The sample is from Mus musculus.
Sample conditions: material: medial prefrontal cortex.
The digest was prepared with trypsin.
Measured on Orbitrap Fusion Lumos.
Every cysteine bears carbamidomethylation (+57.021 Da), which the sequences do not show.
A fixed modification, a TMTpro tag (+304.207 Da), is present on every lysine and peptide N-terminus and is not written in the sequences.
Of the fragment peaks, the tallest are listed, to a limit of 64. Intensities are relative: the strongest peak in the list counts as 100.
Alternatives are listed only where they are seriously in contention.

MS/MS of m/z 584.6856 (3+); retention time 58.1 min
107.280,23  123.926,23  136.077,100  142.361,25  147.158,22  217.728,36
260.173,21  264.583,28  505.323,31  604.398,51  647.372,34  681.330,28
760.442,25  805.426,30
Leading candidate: SLVLQLIQSYQR
ID confidence: strong, 90%
Calculated mass: 1751.0266 Da | Precursor mass error: +4.8 ppm | Share of listed intensity explained: 44% | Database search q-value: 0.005 | Source protein: Sentrin-specific protease 3 (Senp3, Q9EP97)
Peak assignments: 136.077 -> immonium Y | 505.323 -> b2 | 604.398 -> b3 | 681.330 -> y5